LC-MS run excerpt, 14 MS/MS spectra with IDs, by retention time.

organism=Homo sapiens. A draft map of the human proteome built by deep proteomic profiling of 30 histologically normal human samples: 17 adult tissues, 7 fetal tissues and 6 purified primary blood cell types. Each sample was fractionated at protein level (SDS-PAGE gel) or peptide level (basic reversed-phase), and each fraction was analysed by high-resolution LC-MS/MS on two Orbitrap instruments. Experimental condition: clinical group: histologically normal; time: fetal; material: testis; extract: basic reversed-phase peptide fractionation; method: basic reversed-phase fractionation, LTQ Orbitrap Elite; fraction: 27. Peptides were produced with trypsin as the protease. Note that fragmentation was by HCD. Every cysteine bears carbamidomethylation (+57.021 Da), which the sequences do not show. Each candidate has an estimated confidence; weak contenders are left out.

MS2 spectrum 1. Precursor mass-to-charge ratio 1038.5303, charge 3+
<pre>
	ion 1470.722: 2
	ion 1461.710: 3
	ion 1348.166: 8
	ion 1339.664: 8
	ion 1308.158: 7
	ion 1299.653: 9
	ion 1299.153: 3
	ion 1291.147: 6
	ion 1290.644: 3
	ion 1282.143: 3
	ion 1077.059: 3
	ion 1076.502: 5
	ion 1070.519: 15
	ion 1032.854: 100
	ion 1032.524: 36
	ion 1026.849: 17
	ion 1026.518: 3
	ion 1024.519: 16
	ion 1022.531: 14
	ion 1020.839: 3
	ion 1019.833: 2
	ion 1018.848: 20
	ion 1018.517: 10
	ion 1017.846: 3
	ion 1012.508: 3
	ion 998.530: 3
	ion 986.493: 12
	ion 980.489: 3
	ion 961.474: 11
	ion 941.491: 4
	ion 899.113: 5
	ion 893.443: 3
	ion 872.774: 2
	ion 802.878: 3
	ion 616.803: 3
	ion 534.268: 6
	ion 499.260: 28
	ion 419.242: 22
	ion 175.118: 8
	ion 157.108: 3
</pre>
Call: RQVDQLTNDKARVEVERDNLAEDIMR (high)
Mods: none
Order not fixed by the main ion series: Q2-D4, Q5-D9, K10-E16, N19-E22, I24-M25
Explained peaks: 157.108 [y1-H2O], 175.118 [y1], 419.242 [y3], 499.260 [b4], 534.268 [y4], 616.803 [y10++], 941.491 [b16++], 961.474 [y8], 986.493 [y25+++], 1022.531 [y17++], 1032.524 [parent-H2O+++], 1032.854 [parent-NH3+++], 1070.519 [b9], 1076.502 [y9], 1077.059 [b18++], 1282.143 [b22-NH3++], 1290.644 [b22++], 1291.147 [b22++ isotope], 1299.153 [y22-H2O++], 1299.653 [y22-NH3++], 1308.158 [y22++], 1339.664 [b23-NH3++], 1348.166 [b23++], 1461.710 [b25-NH3++], 1470.722 [y25-NH3++]

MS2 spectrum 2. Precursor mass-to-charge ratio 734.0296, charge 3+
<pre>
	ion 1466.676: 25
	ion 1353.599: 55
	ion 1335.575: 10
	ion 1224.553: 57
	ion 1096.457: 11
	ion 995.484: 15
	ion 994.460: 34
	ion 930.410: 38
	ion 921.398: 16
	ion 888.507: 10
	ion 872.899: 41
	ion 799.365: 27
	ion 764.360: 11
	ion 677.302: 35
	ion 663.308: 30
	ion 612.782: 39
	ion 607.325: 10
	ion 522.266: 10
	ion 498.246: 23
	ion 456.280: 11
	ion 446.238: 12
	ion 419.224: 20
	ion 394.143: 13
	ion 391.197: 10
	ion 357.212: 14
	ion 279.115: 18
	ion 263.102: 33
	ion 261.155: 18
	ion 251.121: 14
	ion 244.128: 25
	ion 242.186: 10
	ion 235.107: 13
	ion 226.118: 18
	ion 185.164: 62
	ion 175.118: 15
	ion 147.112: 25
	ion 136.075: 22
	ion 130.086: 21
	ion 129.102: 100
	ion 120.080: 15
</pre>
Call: VIKDFMIQ[Deamidated]GGDFTRGDGTGGK (very high)
Mods: deamidation on Q8
Order not fixed by the main ion series: V1-I2, G9-D11, F12-D16, G17-T18
Explained peaks: 120.080 [F immonium], 129.102 [y1-H2O], 130.086 [y1-NH3], 147.112 [y1], 185.164 [a2], 235.107 [internal DF-CO], 242.186 [internal IK], 244.128 [y3-NH3], 251.121 [internal FM-CO], 261.155 [y3], 263.102 [internal DF], 279.115 [internal FM], 357.212 [internal IKD], 391.197 [internal KDF], 394.143 [internal DFM], 419.224 [y5], 456.280 [b4], 498.246 [y10++], 612.782 [y13++], 663.308 [y19+++], 677.302 [y14++], 799.365 [y16++], 872.899 [y17++], 921.398 [y18-H2O++], 930.410 [y18++], 994.460 [y19++], 995.484 [y10], 1224.553 [y13], 1353.599 [y14], 1466.676 [y15]

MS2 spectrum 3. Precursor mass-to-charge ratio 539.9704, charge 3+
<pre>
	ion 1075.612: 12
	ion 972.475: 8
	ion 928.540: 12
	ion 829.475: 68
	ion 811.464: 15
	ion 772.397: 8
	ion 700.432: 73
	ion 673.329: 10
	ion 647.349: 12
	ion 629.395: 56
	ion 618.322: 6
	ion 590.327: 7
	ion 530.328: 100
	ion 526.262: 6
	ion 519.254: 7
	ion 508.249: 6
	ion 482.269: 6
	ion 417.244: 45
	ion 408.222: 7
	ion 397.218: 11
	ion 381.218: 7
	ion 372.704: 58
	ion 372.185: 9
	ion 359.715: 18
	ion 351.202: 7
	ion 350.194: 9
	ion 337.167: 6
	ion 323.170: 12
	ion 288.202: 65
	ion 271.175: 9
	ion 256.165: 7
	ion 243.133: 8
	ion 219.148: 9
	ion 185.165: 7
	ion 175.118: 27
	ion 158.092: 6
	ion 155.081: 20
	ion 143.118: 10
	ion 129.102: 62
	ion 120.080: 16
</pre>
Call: [Carbamyl]-KGGKEFVEAVLELR (very high)
Mods: carbamylation on the N-terminus
Order not fixed by the main ion series: K1-E5
Explained peaks: 120.080 [F immonium], 158.092 [y1-NH3], 175.118 [y1], 243.133 [internal LE], 271.175 [y2-NH3], 288.202 [y2], 337.167 [b6-NH3++], 372.185 [internal GGKE], 397.218 [b4-NH3], 417.244 [y3], 526.262 [b5-NH3], 530.328 [y4], 629.395 [y5], 673.329 [b6-NH3], 700.432 [y6], 772.397 [b7-NH3], 811.464 [y7-H2O], 829.475 [y7], 928.540 [y8], 972.475 [b9-NH3], 1075.612 [y9]

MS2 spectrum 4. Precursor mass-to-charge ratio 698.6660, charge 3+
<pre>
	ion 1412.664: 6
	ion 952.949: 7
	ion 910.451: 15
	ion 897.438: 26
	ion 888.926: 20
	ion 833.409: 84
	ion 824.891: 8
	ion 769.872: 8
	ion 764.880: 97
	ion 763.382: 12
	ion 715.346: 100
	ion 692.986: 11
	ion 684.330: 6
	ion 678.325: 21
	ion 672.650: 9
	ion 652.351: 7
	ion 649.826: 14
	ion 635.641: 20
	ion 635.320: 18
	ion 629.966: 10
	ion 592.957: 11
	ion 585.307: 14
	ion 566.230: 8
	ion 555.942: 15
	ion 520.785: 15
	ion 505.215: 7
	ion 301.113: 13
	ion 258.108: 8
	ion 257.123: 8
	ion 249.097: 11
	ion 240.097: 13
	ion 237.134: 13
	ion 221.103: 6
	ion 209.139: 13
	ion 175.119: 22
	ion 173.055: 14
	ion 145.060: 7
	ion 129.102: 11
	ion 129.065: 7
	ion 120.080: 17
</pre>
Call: [Carbamyl]-EQQHVMEELFQSSFRR (very high)
Mods: carbamylation on the N-terminus
Order not fixed by the main ion series: L9-Q11, S12-R15
Explained peaks: 120.080 [F immonium], 145.060 [a1], 173.055 [b1], 175.119 [y1], 209.139 [internal HV-CO], 237.134 [internal HV], 257.123 [internal QQ], 301.113 [b2], 520.785 [y8++], 555.942 [y13+++], 566.230 [b4], 585.307 [y9++], 635.320 [y5-NH3], 649.826 [y10++], 652.351 [y5], 692.986 [parent-NH3+++], 715.346 [y11++], 763.382 [y6-NH3], 764.880 [y12++], 824.891 [y13-NH3++], 833.409 [y13++], 888.926 [y14-NH3++], 897.438 [y14++], 910.451 [y7-NH3], 952.949 [y15-NH3++], 1412.664 [y11-NH3]

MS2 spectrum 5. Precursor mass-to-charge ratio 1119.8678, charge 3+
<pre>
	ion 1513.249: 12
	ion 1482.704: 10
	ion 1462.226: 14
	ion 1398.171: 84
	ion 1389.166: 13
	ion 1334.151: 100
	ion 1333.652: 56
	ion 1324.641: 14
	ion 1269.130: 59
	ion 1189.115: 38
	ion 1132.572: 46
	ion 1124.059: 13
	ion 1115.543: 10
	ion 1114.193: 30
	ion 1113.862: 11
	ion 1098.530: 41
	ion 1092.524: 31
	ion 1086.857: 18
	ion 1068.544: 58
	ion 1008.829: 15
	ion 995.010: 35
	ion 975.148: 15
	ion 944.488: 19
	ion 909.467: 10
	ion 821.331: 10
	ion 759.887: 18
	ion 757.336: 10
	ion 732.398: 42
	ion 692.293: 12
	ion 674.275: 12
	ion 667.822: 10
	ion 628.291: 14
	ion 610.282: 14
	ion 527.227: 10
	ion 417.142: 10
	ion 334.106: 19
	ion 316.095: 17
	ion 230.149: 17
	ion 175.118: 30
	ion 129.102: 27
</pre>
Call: EGM[Oxidation]TKEECLQFTANALALAMERDGSSGGVIR (high)
Mods: oxidation on M3
Order not fixed by the main ion series: E1-M3, L9-Q10, A13-L16, A17-L18, A19-M20, E21-D23, G24-I30
Explained peaks: 175.118 [y1], 230.149 [internal TK], 316.095 [b3-H2O], 334.106 [b3], 417.142 [b4-H2O], 628.291 [b6-CH4SO], 667.822 [y13++], 674.275 [b6-H2O], 692.293 [b6], 732.398 [y8], 757.336 [b7-CH4SO], 759.887 [y15++], 821.331 [b7], 944.488 [y19++], 995.010 [y20++], 1008.829 [y28+++], 1068.544 [y21++], 1098.530 [parent-CH4SO+++], 1113.862 [parent-H2O+++], 1114.193 [parent-NH3+++], 1115.543 [y11-NH3], 1124.059 [y22-NH3++], 1132.572 [y11], 1189.115 [y23++], 1269.130 [y24++], 1324.641 [y25-H2O++], 1333.652 [y25++], 1334.151 [y25++ isotope], 1389.166 [y26-H2O++], 1398.171 [y26++], 1462.226 [y27++]

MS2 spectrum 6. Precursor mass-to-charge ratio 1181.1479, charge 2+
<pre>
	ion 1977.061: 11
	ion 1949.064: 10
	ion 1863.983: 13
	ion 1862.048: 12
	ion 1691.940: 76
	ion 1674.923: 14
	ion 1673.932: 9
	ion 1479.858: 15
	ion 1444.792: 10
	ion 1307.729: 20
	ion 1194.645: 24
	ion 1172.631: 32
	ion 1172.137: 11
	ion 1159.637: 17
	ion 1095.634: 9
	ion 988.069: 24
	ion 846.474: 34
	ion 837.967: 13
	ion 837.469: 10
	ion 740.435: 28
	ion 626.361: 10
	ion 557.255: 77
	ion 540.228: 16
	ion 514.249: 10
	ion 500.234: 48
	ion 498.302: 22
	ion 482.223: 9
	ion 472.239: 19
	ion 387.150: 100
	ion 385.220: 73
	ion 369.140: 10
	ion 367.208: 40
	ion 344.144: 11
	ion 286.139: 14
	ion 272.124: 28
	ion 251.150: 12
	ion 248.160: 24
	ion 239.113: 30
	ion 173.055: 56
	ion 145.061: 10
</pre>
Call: [Carbamyl]-EVDIGIPDATGRLEILQIHTK (very high)
Mods: carbamylation on the N-terminus
Order not fixed by the main ion series: P7-D8, A9-L16, T20-K21
Explained peaks: 145.061 [a1], 173.055 [b1], 239.113 [internal HT], 248.160 [y2], 251.150 [internal IH], 272.124 [b2], 286.139 [internal DIG], 367.208 [y3-H2O], 369.140 [b3-H2O], 385.220 [y3], 387.150 [b3], 472.239 [a4], 482.223 [b4-H2O], 498.302 [y4], 500.234 [b4], 557.255 [b5], 626.361 [y5], 740.435 [y13++], 837.469 [y15-H2O++], 837.967 [y15-NH3++], 846.474 [y15++], 988.069 [y18++], 1172.137 [parent-H2O++], 1172.631 [parent-NH3++], 1479.858 [y13], 1673.932 [y15-H2O], 1674.923 [y15-NH3], 1691.940 [y15], 1862.048 [y17], 1863.983 [b17], 1949.064 [a18], 1977.061 [b18]

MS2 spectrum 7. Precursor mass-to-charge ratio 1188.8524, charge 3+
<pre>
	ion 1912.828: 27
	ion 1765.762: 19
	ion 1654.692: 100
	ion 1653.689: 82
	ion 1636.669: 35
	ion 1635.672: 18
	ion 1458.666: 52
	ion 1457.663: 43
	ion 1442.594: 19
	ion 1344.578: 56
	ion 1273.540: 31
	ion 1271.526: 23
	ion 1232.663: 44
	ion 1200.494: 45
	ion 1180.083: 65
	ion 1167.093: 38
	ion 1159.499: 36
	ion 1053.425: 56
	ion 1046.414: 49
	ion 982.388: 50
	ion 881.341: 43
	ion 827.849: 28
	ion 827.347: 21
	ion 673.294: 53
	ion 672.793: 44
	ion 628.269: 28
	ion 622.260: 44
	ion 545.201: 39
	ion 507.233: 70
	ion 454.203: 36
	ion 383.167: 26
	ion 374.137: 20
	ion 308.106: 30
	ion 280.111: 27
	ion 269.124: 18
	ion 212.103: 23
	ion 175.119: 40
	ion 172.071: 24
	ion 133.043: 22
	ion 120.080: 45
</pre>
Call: [Carbamyl]-QTFTGHESDINAICFFPNGNAFATGSDDATCR (very high)
Mods: carbamylation on the N-terminus
Order not fixed by the main ion series: T2-D9, C14-F16, P17-N18, G19-N20, G25-D27, A29-C31
Explained peaks: 120.080 [F immonium], 133.043 [C(cam) immonium], 172.071 [b1], 175.119 [y1], 212.103 [internal PN], 269.124 [internal PNG], 280.111 [internal CF-CO], 308.106 [internal CF], 383.167 [internal PNGN], 454.203 [internal PNGNA], 507.233 [y4], 622.260 [y5], 628.269 [b11-H2O++], 672.793 [b12++], 673.294 [b12++ isotope], 827.347 [y16++], 827.849 [y16++ isotope], 881.341 [y8], 982.388 [y9], 1046.414 [b9], 1053.425 [y10], 1159.499 [b10], 1200.494 [y11], 1271.526 [y12], 1273.540 [b11], 1344.578 [b12], 1442.594 [y14], 1457.663 [b13], 1458.666 [b13 isotope], 1635.672 [y16-H2O], 1636.669 [y16-NH3], 1653.689 [y16], 1654.692 [y16 isotope]

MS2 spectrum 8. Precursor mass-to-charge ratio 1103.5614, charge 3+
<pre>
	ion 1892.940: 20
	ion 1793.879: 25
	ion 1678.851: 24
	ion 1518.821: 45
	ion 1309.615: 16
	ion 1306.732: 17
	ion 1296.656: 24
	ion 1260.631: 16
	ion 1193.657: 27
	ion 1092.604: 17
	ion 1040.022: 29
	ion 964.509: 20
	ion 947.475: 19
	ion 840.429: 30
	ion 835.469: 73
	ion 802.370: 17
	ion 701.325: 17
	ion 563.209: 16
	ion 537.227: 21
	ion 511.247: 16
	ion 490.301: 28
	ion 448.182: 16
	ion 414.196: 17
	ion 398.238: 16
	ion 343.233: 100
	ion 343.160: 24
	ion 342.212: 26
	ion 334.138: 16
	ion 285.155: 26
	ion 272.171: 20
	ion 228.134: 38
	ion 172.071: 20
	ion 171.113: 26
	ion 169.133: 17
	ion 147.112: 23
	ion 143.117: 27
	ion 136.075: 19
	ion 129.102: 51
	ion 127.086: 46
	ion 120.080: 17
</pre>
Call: [Carbamyl]-GLKDNFADVQVSVVDCPDLTKEPFTFPVK (high); else GLK[Carbamyl]DNFADVQVSVVDCPDLTKEPFTFPVK (very low)
Mods: carbamylation on the N-terminus
Order not fixed by the main ion series: G1-K3, D4-A7, D8-V11, S12-V13, P17-D18, P23-T25, P27-V28
Explained peaks, taking the likeliest candidate: 120.080 [F immonium], 129.102 [y1-H2O], 147.112 [y1], 228.134 [internal VQ], 334.138 [internal FAD], 342.212 [b3], 343.160 [internal DVQ], 343.233 [y3], 414.196 [internal ADVQ], 448.182 [internal DNFA], 490.301 [y4], 701.325 [b6-NH3], 835.469 [y7], 947.475 [y8-NH3], 964.509 [y8], 1040.022 [y18++], 1092.604 [y9], 1193.657 [y10], 1260.631 [y22++], 1306.732 [y11], 1518.821 [y13], 1678.851 [y14], 1793.879 [y15], 1892.940 [y16]

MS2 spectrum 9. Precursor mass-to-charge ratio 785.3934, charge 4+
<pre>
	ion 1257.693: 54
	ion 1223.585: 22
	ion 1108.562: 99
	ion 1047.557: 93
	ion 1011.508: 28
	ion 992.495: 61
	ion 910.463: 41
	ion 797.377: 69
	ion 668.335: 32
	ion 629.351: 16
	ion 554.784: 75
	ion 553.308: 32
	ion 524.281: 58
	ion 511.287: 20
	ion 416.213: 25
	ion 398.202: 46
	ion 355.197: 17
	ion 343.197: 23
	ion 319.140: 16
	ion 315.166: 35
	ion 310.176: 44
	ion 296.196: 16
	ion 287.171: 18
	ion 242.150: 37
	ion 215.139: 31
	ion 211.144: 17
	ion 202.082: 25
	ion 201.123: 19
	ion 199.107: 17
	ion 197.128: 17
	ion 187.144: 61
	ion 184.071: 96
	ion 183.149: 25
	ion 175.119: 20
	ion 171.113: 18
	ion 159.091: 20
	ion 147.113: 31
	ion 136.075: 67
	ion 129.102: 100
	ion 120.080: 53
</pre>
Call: [Carbamyl]-SALTIQLIQNHFVDEYDPTIEDSYRK (high)
Mods: carbamylation on the N-terminus
Order not fixed by the main ion series: S1-A2, I5-Y16, S23-R25
Explained peaks: 120.080 [F immonium], 129.102 [y1-H2O], 136.075 [Y immonium], 147.113 [y1], 171.113 [internal PT-CO], 184.071 [b2-H2O], 187.144 [internal LT-CO], 197.128 [internal LT-H2O], 199.107 [internal PT], 202.082 [b2], 215.139 [internal LT], 242.150 [internal IQ], 287.171 [a3], 315.166 [b3], 343.197 [internal TIQ], 398.202 [b4-H2O], 416.213 [b4], 511.287 [b5-H2O], 553.308 [y4], 554.784 [y9++], 668.335 [y5], 797.377 [y6], 910.463 [y7], 1011.508 [y8], 1108.562 [y9], 1223.585 [y10]

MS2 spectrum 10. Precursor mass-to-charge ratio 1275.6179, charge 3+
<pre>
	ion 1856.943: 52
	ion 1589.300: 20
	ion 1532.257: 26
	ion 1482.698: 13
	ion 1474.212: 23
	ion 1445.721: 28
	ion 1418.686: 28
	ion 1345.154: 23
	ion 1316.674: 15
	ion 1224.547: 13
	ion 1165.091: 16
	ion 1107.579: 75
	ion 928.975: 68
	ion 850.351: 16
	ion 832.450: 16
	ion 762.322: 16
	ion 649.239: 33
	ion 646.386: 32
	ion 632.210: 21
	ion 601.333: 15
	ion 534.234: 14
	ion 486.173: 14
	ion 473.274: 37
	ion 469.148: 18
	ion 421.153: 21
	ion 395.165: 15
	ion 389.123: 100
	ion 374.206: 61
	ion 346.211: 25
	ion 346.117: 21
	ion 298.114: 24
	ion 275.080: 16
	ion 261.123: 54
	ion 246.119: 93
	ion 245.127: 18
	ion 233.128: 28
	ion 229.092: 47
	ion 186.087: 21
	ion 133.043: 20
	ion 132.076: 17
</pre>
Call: [Carbamyl]-ANCPYIVQFGSTDDPFLPWKEQQEVADRLETK (high)
Mods: carbamylation on the N-terminus
Order not fixed by the main ion series: A1-N2, V7-Q8, G10-D13, P15-L17, P18-K20, Q22-V25, A26-D27, R28-K32
Explained peaks: 133.043 [C(cam) immonium], 229.092 [b2], 233.128 [internal PY-CO], 245.127 [internal PF], 261.123 [internal PY], 275.080 [internal NC], 374.206 [internal PYI], 389.123 [b3], 421.153 [internal CPY], 469.148 [b4-NH3], 473.274 [internal PYIV], 486.173 [b4], 534.234 [internal CPYI], 601.333 [internal PYIVQ], 632.210 [b5-NH3], 646.386 [y5], 649.239 [b5], 762.322 [b6], 832.450 [y7], 928.975 [y15++], 1107.579 [y18++], 1165.091 [y19++], 1316.674 [y11], 1345.154 [y23++], 1418.686 [y24++], 1445.721 [y12], 1474.212 [y25-NH3++], 1532.257 [y26++], 1856.943 [y15]

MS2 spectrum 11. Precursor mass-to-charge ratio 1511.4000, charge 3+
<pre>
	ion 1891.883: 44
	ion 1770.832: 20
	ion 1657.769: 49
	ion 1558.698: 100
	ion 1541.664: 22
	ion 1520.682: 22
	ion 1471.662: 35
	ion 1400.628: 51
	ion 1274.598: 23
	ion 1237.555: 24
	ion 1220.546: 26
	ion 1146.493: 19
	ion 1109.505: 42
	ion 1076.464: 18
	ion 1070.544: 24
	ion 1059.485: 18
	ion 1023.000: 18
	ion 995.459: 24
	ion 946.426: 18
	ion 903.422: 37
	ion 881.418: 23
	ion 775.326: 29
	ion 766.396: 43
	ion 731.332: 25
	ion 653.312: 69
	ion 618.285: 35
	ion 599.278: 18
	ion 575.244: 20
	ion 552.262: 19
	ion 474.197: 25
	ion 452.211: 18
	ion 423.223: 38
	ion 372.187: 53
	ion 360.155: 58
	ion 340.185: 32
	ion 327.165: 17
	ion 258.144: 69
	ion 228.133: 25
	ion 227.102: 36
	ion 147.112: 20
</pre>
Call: SGINPFDSQEAKPYKNDPEILAMTNLVSAYQNNDITEFEK isolated at M+1 (high)
Mods: none
Order not fixed by the main ion series: S1-I3, P5-D7, S8-Q9, E10-A11, P13-D17, P18-E19, I20-N25, F38-E39
Explained peaks: 147.112 [y1], 227.102 [internal PE], 228.133 [internal IN], 258.144 [b3], 327.165 [y5++], 340.185 [internal PEI], 360.155 [internal PFD], 372.187 [b4], 423.223 [y3], 452.211 [b5-NH3], 474.197 [internal NPFD], 552.262 [y4], 575.244 [internal PFDSQ], 599.278 [b6-NH3], 618.285 [internal PYKND], 653.312 [y5], 731.332 [b7], 766.396 [y6], 881.418 [y7], 946.426 [b9], 995.459 [y8], 1059.485 [b19++], 1109.505 [y9], 1146.493 [b11], 1220.546 [y10-NH3], 1237.555 [y10], 1274.598 [b12], 1400.628 [y11], 1471.662 [y12], 1541.664 [y13-NH3], 1558.698 [y13], 1657.769 [y14], 1770.832 [y15], 1891.883 [b17]

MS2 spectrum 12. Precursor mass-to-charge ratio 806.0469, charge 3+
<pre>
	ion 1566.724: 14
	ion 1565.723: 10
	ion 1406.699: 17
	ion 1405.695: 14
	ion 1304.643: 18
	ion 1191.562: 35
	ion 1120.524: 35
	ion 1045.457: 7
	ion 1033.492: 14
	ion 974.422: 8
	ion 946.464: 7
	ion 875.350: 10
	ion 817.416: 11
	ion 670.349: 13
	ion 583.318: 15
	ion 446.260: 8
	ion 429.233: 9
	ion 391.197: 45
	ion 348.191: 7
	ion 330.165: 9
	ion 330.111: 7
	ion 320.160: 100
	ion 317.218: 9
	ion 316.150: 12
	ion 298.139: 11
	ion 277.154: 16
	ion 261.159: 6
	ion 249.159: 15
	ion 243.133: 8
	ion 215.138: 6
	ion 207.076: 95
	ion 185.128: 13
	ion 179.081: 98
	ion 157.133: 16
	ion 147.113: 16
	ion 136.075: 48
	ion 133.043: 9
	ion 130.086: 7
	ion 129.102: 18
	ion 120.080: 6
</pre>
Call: [Carbamyl]-YLALESMCTLASSEFSHEAVK (very high)
Mods: carbamylation on the N-terminus
Order not fixed by the main ion series: L4-M7, A19-V20
Explained peaks: 120.080 [F immonium], 129.102 [y1-H2O], 130.086 [y1-NH3], 133.043 [C(cam) immonium], 136.075 [Y immonium], 147.113 [y1], 157.133 [internal LA-CO], 179.081 [a1], 185.128 [internal LA], 207.076 [b1], 215.138 [internal TL], 243.133 [internal LE], 317.218 [y3], 320.160 [b2], 330.165 [internal LES], 391.197 [b3], 429.233 [y4-NH3], 446.260 [y4], 583.318 [y5], 670.349 [y6], 817.416 [y7], 946.464 [y8], 1033.492 [y9], 1120.524 [y10], 1191.562 [y11], 1304.643 [y12], 1405.695 [y13], 1406.699 [y13 isotope], 1565.723 [y14], 1566.724 [y14 isotope]

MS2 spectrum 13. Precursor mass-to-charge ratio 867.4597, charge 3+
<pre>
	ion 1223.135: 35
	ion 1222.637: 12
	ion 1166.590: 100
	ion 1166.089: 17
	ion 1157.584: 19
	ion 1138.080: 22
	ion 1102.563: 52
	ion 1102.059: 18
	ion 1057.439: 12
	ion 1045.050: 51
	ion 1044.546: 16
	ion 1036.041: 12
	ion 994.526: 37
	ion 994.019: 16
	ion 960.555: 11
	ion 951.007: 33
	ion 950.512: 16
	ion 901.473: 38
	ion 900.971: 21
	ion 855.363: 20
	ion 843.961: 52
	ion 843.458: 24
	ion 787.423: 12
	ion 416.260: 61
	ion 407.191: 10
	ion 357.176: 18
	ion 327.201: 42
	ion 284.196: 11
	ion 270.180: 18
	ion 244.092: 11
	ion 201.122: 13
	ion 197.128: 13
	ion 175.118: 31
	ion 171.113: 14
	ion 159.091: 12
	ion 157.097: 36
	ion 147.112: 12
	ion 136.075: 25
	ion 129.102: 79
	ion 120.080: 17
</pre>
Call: [Carbamyl]-ILGADTSVDLEETGRVLSIGDGIAR (very high)
Mods: carbamylation on the N-terminus
Order not fixed by the main ion series: L10-D21, G22-A24
Explained peaks: 129.102 [a1], 157.097 [b1], 171.113 [internal LG], 175.118 [y1], 201.122 [internal LS], 244.092 [internal GAD], 270.180 [b2], 327.201 [b3], 357.176 [internal LGAD], 416.260 [y4], 843.458 [y16++], 900.971 [y17++], 901.473 [y17++ isotope], 950.512 [y18++], 951.007 [y18++ isotope], 994.019 [y19++], 994.526 [y19++ isotope], 1036.041 [y20-NH3++], 1044.546 [y20++], 1102.059 [y21++], 1166.089 [y23++], 1222.637 [y24++], 1223.135 [y24++ isotope]

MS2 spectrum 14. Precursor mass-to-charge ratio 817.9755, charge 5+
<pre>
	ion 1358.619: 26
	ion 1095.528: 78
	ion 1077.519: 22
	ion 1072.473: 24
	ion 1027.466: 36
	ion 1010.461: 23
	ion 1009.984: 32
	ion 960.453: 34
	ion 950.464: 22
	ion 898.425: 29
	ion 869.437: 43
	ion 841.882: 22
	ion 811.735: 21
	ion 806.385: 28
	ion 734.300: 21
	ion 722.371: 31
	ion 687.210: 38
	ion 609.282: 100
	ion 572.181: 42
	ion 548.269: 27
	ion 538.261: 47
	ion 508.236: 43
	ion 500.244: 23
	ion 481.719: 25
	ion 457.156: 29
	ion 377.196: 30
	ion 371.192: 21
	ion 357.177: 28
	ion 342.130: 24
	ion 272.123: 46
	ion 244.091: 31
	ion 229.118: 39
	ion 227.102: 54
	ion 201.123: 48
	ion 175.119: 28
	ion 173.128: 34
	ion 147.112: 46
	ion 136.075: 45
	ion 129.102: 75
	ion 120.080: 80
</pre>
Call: SLGQNPTEAELQDM[Oxidation]INEVDADGNGTIDFPEFLTMMAR (high)
Mods: oxidation on M14
Order not fixed by the main ion series: S1-L2, G3-N5, P6-A9, L11-F28, P29-E30, M35-A36
Explained peaks: 120.080 [F immonium], 173.128 [a2], 175.119 [y1], 201.123 [b2], 227.102 [internal PE], 229.118 [internal EV], 244.091 [internal QD], 357.177 [internal LQD], 371.192 [internal ELQ], 377.196 [y3], 500.244 [b5], 508.236 [y4], 548.269 [y9++], 609.282 [y5], 722.371 [y6], 806.385 [y14-NH3++], 869.437 [y7], 898.425 [b9], 1027.466 [b10], 1077.519 [y9-H2O], 1095.528 [y9]